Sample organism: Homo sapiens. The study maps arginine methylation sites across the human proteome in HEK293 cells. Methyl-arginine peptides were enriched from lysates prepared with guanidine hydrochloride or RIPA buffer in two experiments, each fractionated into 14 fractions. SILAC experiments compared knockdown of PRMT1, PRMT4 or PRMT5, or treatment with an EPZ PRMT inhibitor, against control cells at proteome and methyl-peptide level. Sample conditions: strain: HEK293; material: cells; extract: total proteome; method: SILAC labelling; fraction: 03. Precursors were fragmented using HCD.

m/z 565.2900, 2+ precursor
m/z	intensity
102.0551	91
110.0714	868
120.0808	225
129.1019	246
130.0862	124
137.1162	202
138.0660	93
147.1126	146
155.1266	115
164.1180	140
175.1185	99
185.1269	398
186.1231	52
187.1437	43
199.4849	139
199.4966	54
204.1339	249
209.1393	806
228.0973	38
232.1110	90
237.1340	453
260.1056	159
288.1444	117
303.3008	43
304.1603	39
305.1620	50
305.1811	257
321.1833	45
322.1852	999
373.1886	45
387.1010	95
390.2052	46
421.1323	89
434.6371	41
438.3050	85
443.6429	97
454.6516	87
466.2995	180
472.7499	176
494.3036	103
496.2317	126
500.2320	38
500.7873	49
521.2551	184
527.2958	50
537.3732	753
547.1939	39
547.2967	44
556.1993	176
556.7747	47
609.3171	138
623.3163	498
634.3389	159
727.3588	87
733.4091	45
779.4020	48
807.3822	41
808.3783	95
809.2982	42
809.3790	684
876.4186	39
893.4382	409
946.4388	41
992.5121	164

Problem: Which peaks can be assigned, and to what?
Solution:
147.1126: y1
204.1339: y2
305.1811: y3
521.2551: y5
634.3389: y6
733.4091: y7
893.4382: y8
992.5121: y9
237.1340: b2
496.2317: b4
609.3171: b5
305.1620: b5^2
129.1019: y1-H2O
130.0862: y1-NH3
186.1231: y2-H2O
876.4186: y8-NH3
807.3822: b7-H2O
209.1393: a2
556.7747: precursor-NH3^2
373.1886: internal C[+57.0215]VI
102.0551: immonium E
110.0714: immonium H

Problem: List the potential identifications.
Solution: HVC[+57.0215]VISETGK, high, 90%

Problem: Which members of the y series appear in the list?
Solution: y1, y2, y3, y5, y6, y7, y8 and y9.

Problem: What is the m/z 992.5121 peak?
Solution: The ion y9 gives the peak at m/z 992.5121; it corresponds to the last 9 residues (VCVISETGK), charge 1+.

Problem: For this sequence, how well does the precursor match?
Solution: The calculated m/z is 565.2871, so the error is +5.0 ppm.